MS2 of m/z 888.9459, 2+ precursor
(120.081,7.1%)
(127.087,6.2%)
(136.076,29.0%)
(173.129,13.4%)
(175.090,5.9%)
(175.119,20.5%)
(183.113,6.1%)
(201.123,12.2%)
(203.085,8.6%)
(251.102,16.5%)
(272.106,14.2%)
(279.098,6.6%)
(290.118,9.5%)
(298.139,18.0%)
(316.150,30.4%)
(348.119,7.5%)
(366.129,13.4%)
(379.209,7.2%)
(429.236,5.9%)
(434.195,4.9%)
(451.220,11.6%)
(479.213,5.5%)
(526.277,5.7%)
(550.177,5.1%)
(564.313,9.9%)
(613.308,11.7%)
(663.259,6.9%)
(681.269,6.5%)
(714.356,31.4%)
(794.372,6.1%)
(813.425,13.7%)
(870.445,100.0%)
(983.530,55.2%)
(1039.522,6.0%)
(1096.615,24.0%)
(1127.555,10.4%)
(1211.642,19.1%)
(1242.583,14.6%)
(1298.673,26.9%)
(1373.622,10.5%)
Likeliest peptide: LSDYSDLLGVTSFGFR
How sure: confident
Modifications: none; Monoisotopic mass: 1775.8730 Da; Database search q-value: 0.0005
Peak labels:
y8: 870.445
y9: 983.530
y6: 714.356
b3: 316.150
imm Y: 136.076
y12: 1298.673
y10: 1096.615
y1: 175.119
y11: 1211.642
b3-H2O: 298.139
internal YS: 251.102
y7: 813.425
a2: 173.129
internal SDY: 366.129
b2: 201.123
y5: 613.308
a4: 451.220
internal SDY-H2O: 348.119
y3: 379.209
imm F: 120.081
b6-H2O: 663.259
internal DY: 279.098
b6: 681.269
b2-H2O: 183.113
internal SDLL: 429.236
y4: 526.277
b4: 479.213

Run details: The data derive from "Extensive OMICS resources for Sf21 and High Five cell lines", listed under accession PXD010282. Species in the dataset: Spodoptera frugiperda and Trichoplusia ni. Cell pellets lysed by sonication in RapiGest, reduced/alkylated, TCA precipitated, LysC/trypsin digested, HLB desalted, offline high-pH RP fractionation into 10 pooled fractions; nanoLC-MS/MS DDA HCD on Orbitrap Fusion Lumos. enzyme=trypsin. Fragment m/z values are singly charged equivalents where a charge could be assigned, and as recorded otherwise.